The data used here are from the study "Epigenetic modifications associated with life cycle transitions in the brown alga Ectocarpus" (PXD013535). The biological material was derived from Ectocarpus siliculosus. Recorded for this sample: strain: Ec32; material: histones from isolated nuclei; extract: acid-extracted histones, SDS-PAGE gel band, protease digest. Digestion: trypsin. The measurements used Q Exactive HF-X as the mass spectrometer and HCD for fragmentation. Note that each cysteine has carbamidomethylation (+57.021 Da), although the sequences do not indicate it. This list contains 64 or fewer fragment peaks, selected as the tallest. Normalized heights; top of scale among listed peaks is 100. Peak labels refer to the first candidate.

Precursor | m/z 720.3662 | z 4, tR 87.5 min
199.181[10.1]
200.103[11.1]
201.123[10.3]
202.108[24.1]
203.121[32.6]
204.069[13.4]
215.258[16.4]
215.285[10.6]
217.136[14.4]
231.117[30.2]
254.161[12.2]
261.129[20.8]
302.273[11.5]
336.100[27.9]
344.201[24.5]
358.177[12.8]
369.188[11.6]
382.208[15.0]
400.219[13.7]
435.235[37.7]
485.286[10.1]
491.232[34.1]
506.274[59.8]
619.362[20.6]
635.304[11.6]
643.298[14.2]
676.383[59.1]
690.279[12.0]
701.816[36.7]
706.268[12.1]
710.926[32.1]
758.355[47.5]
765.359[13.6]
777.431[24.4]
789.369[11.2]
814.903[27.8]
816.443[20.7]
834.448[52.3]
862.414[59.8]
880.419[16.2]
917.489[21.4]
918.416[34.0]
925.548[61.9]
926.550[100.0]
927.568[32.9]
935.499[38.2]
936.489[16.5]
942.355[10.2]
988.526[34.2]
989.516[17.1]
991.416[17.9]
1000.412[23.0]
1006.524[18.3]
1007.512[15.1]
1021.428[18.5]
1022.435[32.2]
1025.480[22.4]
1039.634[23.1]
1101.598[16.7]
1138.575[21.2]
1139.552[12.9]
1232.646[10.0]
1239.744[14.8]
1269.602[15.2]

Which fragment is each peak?
| m/z | ion |
|---|---|
| 435.235 | y3 +PYR |
| 506.274 | y4 +A |
| 619.362 | y5 +I |
| 676.383 | y6 +G |
| 777.431 | y7 +T |
| 834.448 | y8 +G |
| 935.499 | y9 +T |
| 1006.524 | y10 +A |
| 231.117 | b2 +VM |
| 344.201 | b3 +L |
| 491.232 | b4 +M[Oxidation] |
| 701.816 | b12++ |
| 758.355 | b13++ +L |
| 814.903 | b14++ +I |
| 880.419 | b15++ +M |
| 816.443 | y8-H2O |
| 917.489 | y9-H2O |
| 988.526 | y10-H2O |
| 989.516 | y10-NH3 |
| 1101.598 | y11-H2O |
| 1232.646 | y12-H2O |
| 1269.602 | b11-H2O |
| 635.304 | b11-H2O++ |
| 203.121 | a2 |
| 261.129 | LM[Oxidation] internal |
| 358.177 | LM[Oxidation]P internal |

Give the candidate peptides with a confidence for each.
1) VMLM[Oxidation]PEDKPETDLIMIATGTGIAPYR (confident, 99%)

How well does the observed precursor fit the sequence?
Against the calculated m/z of 720.3654, the error is +1.1 ppm.

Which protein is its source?
ferredoxin--NADP(+) reductase (Esi_0112_0005, D8LCX8), residues 224 to 249.